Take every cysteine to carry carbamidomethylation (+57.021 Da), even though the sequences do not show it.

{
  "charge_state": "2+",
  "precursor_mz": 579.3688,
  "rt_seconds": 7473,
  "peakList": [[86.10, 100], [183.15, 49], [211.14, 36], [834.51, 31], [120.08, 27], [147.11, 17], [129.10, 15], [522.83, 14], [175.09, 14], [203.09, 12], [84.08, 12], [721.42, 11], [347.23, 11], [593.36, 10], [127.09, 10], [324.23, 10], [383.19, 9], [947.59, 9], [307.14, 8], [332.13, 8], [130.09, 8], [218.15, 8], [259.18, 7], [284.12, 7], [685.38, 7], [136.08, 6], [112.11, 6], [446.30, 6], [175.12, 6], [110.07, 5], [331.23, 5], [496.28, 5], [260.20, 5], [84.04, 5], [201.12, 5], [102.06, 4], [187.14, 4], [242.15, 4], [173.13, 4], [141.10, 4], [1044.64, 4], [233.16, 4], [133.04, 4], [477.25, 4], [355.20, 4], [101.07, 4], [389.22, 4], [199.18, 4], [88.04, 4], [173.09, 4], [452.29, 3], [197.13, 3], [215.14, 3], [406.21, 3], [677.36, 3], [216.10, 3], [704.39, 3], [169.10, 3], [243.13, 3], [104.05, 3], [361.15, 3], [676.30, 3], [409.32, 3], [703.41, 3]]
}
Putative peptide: LPILQFVSIK 0.99
Elemental formula: C57H96N12O13
Calculated monoisotopic mass: 1156.7220 Da
Precursor error: +0.9 ppm
Intensity explained: 68%
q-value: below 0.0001
Stretches of unproven order: none
Fragment annotation: 84.04 immonium Q-17, 84.08 immonium K-17, 86.10 immonium L/I, 101.07 immonium Q, 120.08 immonium F, 129.10 y1-18, 130.09 y1-17, 147.11 y1, 173.13 internal SI-28, 183.15 a2, 201.12 internal SI, 211.14 b2, 242.15 internal LQ, 260.20 y2, 324.23 b3, 347.23 y3, 389.22 internal LQF, 446.30 y4, 452.29 internal PILQ, 522.83 y9^2, 593.36 y5, 703.41 y6-18, 704.39 y6-17, 721.42 y6, 834.51 y7, 947.59 y8, 1044.64 y9

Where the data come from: The origin of the sample is Dicentrarchus labrax. Sample conditions: material: liver; time: 85 days of feeding. The peptides result from digestion with trypsin. The mass spectrometer used for acquisition was Q Exactive.